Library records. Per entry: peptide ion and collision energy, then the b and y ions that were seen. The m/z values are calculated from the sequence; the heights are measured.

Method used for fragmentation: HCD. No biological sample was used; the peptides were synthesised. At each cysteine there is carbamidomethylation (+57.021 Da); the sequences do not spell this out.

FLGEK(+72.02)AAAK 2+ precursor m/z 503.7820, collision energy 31
147.113 ... 0.19 y1; 218.150 ... 0.04 y2; 261.160 ... 0.16 b2;
289.187 ... 0.08 y3; 318.181 ... 0.03 b3; 345.195 ... 0.01 y6^2;
360.224 ... 0.09 y4; 373.706 ... 0.01 y7^2; 430.248 ... 0.08 y8^2;
447.224 ... 0.01 b4; 560.340 ... 0.10 y5; 647.340 ... 0.02 b5;
689.383 ... 0.04 y6; 746.404 ... 1.00 y7; 789.414 ... 0.01 b7;
859.488 ... 0.13 y8

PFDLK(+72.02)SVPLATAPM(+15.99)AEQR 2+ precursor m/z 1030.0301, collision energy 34
175.119 ... 0.15 y1; 245.128 ... 0.08 b2; 303.178 ... 0.15 y2;
360.155 ... 1.00 b3; 473.239 ... 0.34 b4; 503.257 ... 0.04 y4;
673.356 ... 0.24 b5; 747.345 ... 0.15 y6; 760.388 ... 0.12 b6;
818.383 ... 0.04 y7; 919.430 ... 0.08 y8; 990.467 ... 0.08 y9;
1103.551 ... 0.03 y10; 1200.604 ... 0.96 y11; 1299.673 ... 0.06 y12;
1386.705 ... 0.20 y13; 1586.821 ... 0.04 y14

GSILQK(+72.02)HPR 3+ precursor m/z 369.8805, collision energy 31
145.061 ... 0.30 b2; 175.119 ... 0.54 y1; 205.119 ... 0.06 y3^2;
258.145 ... 0.04 b3; 272.172 ... 0.79 y2; 305.177 ... 0.14 y4^2;
371.229 ... 0.03 b4; 409.231 ... 0.31 y3; 425.748 ... 1.00 y6^2;
482.290 ... 0.18 y7^2; 525.806 ... 0.01 y8^2; 609.347 ... 0.53 y4;
737.405 ... 0.40 y5; 850.489 ... 0.09 y6

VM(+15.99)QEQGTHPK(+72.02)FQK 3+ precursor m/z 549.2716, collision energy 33
147.113 ... 0.44 y1; 247.111 ... 0.34 b2; 275.171 ... 0.11 y2;
360.208 ... 0.15 y5^2; 375.170 ... 0.07 b3; 422.240 ... 0.18 y3;
428.737 ... 0.07 y6^2; 504.212 ... 0.05 b4; 507.772 ... 0.12 y8^2;
571.801 ... 0.09 y9^2; 622.356 ... 0.06 y4; 636.323 ... 0.17 y10^2;
700.352 ... 0.12 y11^2; 719.409 ... 1.00 y5; 773.870 ... 0.17 y12^2;
856.468 ... 0.13 y6; 957.515 ... 0.05 y7; 1014.537 ... 0.17 y8;
1142.595 ... 0.11 y9

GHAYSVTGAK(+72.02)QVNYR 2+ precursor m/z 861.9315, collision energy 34
175.119 ... 1.00 y1; 195.088 ... 0.54 b2; 266.125 ... 0.48 b3;
338.182 ... 0.04 y2; 429.188 ... 0.06 b4; 452.225 ... 0.05 y3;
504.267 ... 0.03 y8^2; 516.220 ... 0.11 b5; 679.352 ... 0.05 y5;
1007.527 ... 0.13 y8; 1108.575 ... 0.32 y9; 1207.643 ... 0.16 y10;
1294.675 ... 0.30 y11; 1457.738 ... 0.26 y12; 1528.775 ... 0.24 y13

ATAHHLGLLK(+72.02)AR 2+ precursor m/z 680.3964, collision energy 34
173.092 ... 0.06 b2; 175.119 ... 0.26 y1; 246.156 ... 0.13 y2;
381.188 ... 0.38 b4; 446.272 ... 0.08 y3; 490.306 ... 0.18 y8^2;
518.247 ... 0.31 b5; 558.835 ... 0.28 y9^2; 631.331 ... 0.10 b6;
688.353 ... 0.07 b7; 729.462 ... 0.97 y6; 842.546 ... 1.00 y7;
979.605 ... 0.99 y8

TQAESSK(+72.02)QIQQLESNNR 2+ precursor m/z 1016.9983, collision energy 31
175.119 ... 0.53 y1; 230.114 ... 0.45 b2; 289.162 ... 0.12 y2;
301.151 ... 0.36 b3; 403.205 ... 0.04 y3; 430.193 ... 1.00 b4;
490.237 ... 0.78 y4; 517.225 ... 0.32 b5; 551.286 ... 0.09 y9^2;
604.257 ... 0.21 b6; 619.279 ... 0.96 y5; 732.363 ... 0.31 y6;
772.384 ... 0.05 b13^2; 804.373 ... 0.10 b7; 860.422 ... 0.18 y7;
932.432 ... 0.05 b8; 988.481 ... 0.84 y8; 1045.516 ... 0.04 b9;
1101.565 ... 0.47 y9; 1229.623 ... 0.26 y10; 1301.633 ... 0.11 b11;
1414.717 ... 0.03 b12; 1429.739 ... 0.14 y11; 1603.803 ... 0.03 y13;
1732.846 ... 0.04 y14

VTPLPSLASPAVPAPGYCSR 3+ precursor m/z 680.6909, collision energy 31
175.119 ... 0.24 y1; 201.123 ... 0.43 b2; 293.126 ... 0.01 y4^2;
298.176 ... 0.22 b3; 370.163 ... 0.80 y6^2; 405.682 ... 0.04 y7^2;
411.260 ... 0.09 b4; 422.182 ... 0.02 y3; 454.208 ... 0.21 y8^2;
503.742 ... 0.04 y9^2; 508.313 ... 0.06 b5; 585.245 ... 0.05 y4;
587.787 ... 0.01 y11^2; 642.266 ... 0.18 y5; 739.319 ... 0.70 y6;
779.466 ... 0.04 b8; 810.356 ... 0.11 y7; 815.406 ... 0.01 y16^2;
866.498 ... 0.04 b9; 907.409 ... 1.00 y8; 1006.477 ... 0.03 y9;
1034.588 ... 0.06 b11; 1077.515 ... 0.01 y10; 1133.656 ... 0.04 b12;
1174.567 ... 0.06 y11; 1261.599 ... 0.02 y12; 1301.746 ... 0.02 b14;
1332.636 ... 0.01 y13; 1445.721 ... 0.01 y14

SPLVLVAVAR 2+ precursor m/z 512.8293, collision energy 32
175.119 ... 0.55 y1; 185.092 ... 0.30 b2; 246.156 ... 0.05 y2;
298.176 ... 0.61 b3; 345.224 ... 0.09 y3; 397.245 ... 0.26 b4;
416.262 ... 0.25 y4; 469.313 ... 0.05 y9^2; 510.329 ... 0.07 b5;
515.330 ... 0.51 y5; 628.414 ... 1.00 y6; 727.482 ... 0.61 y7;
840.567 ... 0.21 y8; 937.619 ... 0.01 y9

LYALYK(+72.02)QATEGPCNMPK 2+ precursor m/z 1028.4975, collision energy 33
147.113 ... 0.11 y1; 244.166 ... 0.40 y2; 277.155 ... 0.74 b2;
348.192 ... 1.00 b3; 375.206 ... 0.12 y3; 461.276 ... 0.09 b4;
803.354 ... 0.23 y7

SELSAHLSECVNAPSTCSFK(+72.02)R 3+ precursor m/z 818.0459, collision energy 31
175.119 ... 1.00 y1; 217.082 ... 0.09 b2; 313.151 ... 0.02 b6^2;
330.166 ... 0.41 b3; 375.235 ... 0.03 y2; 413.209 ... 0.04 b8^2;
522.303 ... 0.08 y3; 527.753 ... 0.03 y8^2; 609.336 ... 0.02 y4;
625.294 ... 0.05 b6; 769.366 ... 0.03 y5; 791.862 ... 0.04 b15^2;
814.364 ... 0.03 y13^2; 914.422 ... 0.05 y15^2; 954.453 ... 0.07 b9;
1039.451 ... 0.03 b19^2; 1054.499 ... 0.03 y8; 1125.536 ... 0.04 y9;
1213.552 ... 0.04 b11; 1239.579 ... 0.18 y10; 1338.647 ... 0.01 y11

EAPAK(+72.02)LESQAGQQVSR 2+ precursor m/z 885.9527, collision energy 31
175.119 ... 1.00 y1; 201.087 ... 0.02 b2; 262.151 ... 0.24 y2;
298.140 ... 0.07 b3; 361.219 ... 0.17 y3; 489.278 ... 0.06 y4;
569.293 ... 0.32 b5; 617.337 ... 0.09 y5; 674.358 ... 0.31 y6;
682.377 ... 0.13 b6; 745.395 ... 0.15 y7; 785.913 ... 0.42 y14^2;
821.431 ... 0.29 y15^2; 873.454 ... 0.26 y8; 960.486 ... 0.52 y9;
1089.528 ... 0.32 y10; 1202.612 ... 0.51 y11; 1282.627 ... 0.03 b12;
1473.766 ... 0.06 y13

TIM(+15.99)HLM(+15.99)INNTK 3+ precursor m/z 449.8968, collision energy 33
147.113 ... 1.00 y1; 181.605 ... 0.41 y3^2; 215.139 ... 0.22 b2;
248.160 ... 0.21 y2; 362.203 ... 0.97 y3; 380.180 ... 0.10 b6^2;
476.246 ... 0.37 y4; 493.758 ... 0.43 y8^2; 567.276 ... 0.60 y9^2;
589.330 ... 0.32 y5; 736.366 ... 0.41 y6; 849.450 ... 0.40 y7;
986.480 ... 0.08 b8; 986.509 ... 0.08 y8